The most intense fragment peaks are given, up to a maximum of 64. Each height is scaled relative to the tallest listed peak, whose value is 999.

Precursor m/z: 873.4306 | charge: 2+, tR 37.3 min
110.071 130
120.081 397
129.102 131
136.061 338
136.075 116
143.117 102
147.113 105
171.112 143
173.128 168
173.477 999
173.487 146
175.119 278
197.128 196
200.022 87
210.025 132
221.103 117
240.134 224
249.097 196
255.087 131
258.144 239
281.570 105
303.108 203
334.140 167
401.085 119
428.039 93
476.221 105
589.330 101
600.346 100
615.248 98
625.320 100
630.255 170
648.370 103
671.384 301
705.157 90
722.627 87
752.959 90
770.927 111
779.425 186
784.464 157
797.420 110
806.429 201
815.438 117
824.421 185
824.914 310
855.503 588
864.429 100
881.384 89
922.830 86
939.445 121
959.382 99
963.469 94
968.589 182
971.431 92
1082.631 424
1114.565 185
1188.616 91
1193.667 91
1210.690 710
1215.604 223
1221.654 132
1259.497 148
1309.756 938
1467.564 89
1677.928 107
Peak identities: y1 +R 175.12; y5 600.35; y6 +A 671.38; y7 +I 784.46; y8 +A 855.50; y9 +I 968.59; y10 +N 1082.63; y11 +Q 1210.69; y12 +V 1309.76; y11-NH3 1193.67; imm. H 110.07
Proposed peptide: MS[Phospho]HVQNIAIAQISPR picked at isotope +1 (0.99)
PTMs: phosphorylation on S2
Chemical formula: C71H122N23O24PS
Bond coverage: 9 of 14
Source protein: Acyltransferase (K1I37_16140, T0BNK9)
Species: Alicyclobacillus acidoterrestris
Order taken from the database: M1-H3, Q11-P14

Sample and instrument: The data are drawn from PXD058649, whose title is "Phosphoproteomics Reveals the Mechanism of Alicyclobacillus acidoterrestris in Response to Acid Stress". The material is from Alicyclobacillus acidoterrestris. The sample: material: cells; medium: AAM medium. Peptides were produced with trypsin as the protease. Note that the data were acquired on Q Exactive HF with HCD fragmentation.